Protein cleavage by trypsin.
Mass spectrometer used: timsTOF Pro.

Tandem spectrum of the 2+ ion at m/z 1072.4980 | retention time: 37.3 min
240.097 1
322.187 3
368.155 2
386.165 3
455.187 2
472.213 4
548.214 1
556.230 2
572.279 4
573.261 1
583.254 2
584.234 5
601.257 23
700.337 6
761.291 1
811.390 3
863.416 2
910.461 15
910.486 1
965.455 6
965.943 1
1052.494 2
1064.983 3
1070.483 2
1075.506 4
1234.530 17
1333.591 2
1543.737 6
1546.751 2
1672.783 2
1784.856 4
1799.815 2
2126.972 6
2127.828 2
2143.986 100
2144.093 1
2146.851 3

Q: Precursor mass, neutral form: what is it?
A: The value is 2142.981 Da, the product of (m/z − 1.00728) and 2.

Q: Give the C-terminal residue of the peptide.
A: Residue: arginine (R).

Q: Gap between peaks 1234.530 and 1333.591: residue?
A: A difference of 99.061 is observed; it matches valine (V), residue mass 99.068.

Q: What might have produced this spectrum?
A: SQQQEPLVC(cam)PNYQSYFR - 0.99

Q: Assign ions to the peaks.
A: 2143.986 parent, 601.257 b5, 1234.530 y9, 910.461 b8, 700.337 y5, 1543.737 y12, 584.234 b5-NH3, 472.213 b4, 572.279 y4, 386.165 int. QQE, 322.187 y2, 811.390 b7, 583.254 b5-H2O, 368.155 int. QQE-H2O, 1333.591 y10, 1070.483 b9, 1672.783 y13, 863.416 y6, 455.187 b4-NH3, 1052.494 b9-H2O, 573.261 a5

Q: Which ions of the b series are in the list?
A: b4, b5, b7, b8 and b9.

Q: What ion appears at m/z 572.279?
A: Ion: y4. m/z: 572.279. Corresponds to the last 4 residues (SYFR), charge 1+.

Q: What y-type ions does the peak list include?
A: y2, y4, y5, y6, y9, y10, y12 and y13.

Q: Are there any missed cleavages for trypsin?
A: Zero.